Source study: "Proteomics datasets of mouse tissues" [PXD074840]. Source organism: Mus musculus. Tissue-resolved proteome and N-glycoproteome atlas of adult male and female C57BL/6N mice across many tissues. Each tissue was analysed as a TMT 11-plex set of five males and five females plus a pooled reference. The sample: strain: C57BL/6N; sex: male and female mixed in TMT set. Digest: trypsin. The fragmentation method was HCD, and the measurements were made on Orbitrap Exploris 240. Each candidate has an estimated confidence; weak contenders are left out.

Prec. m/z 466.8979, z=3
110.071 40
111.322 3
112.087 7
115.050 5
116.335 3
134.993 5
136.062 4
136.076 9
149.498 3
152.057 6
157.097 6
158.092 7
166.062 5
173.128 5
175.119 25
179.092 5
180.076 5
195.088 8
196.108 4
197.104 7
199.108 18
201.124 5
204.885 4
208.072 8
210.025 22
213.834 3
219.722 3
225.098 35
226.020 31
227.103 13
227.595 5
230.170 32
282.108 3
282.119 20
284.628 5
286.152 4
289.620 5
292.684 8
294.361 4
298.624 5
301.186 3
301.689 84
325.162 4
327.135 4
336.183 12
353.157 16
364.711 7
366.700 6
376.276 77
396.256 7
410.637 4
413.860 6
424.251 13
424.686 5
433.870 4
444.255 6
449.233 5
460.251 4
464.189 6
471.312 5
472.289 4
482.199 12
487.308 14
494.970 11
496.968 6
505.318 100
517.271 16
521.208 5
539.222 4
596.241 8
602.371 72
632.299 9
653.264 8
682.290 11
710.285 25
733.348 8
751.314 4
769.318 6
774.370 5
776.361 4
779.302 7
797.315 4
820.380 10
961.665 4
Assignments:
110.07 imm H
115.05 int(GG)
195.09 int(HG)
197.10 a2
199.11 int(PE-CO)
225.10 b2
227.10 int(PE)
230.17 whole tag
282.12 b3
289.62 b7-H2O++
292.68 y3-H2O++
298.62 b7++
301.69 y3++
325.16 a4
327.14 b8++
353.16 b4
364.71 y5-H2O++
376.28 y1
464.19 b5-H2O
482.20 b5
487.31 y2-H2O
505.32 y2
521.21 b6-H2O
539.22 b6
596.24 b7
602.37 y3
653.26 b8
682.29 a9
710.29 b9
769.32 a10
779.30 b10-H2O
797.32 b10
Best candidate: SHGAEGGGGSPEK(+229.16)
Conf.: 99%
Runners-up: -
Modifications: a TMT 6/10/11-plex tag on K13 | Formula: C54[13C]4H92N17[15N]O22 | Theoretical neutral mass: 1397.6738 Da | Precursor mass error: -1.4 ppm | Matched intensity: 65% | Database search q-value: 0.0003 | Protein: Ubiquitin carboxyl-terminal hydrolase MINDY-1 (Mindy1, Q76LS9) | Location: 373-385 | Order taken from the database: S1-H2